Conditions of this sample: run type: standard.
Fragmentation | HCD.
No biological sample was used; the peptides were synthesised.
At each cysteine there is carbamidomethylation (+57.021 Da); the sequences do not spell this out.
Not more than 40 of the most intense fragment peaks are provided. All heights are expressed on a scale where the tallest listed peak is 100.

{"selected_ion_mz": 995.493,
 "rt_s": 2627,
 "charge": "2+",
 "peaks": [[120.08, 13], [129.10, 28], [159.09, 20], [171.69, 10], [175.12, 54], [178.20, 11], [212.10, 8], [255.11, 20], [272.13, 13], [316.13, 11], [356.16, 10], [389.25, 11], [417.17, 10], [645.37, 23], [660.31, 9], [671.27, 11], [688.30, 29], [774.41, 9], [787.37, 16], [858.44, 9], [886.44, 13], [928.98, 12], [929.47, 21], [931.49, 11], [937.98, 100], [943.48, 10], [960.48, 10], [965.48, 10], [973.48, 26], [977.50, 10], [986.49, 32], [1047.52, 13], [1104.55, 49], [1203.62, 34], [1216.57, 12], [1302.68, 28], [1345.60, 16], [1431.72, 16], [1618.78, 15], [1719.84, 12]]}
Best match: DRTWEVVGSWEQQTLR
Probability: 99%
Not ruled out: nothing close
Monoisotopic mass: 1988.9704 Da; Share of listed intensity explained: 79%; Order not fixed by the main ion series: T3-W4, T14-L15
Peak labels: immonium W 159.09, y1 175.12, b2-17 255.11, b2 272.13, internal WE 316.13, b3-17 356.16, y3 389.25, internal TWE 417.17, y5 645.37, b5-17 671.27, b5 688.30, y6 774.41, b6 787.37, a7 858.44, b7 886.44, y15-18(2+) 928.98, y15-17(2+) 929.47, y15(2+) 937.98, b8 943.48, y7 960.48, precursor-18(2+) 986.49, y8 1047.52, y9 1104.55, y10 1203.62, b10 1216.57, y11 1302.68, b11 1345.60, y12 1431.72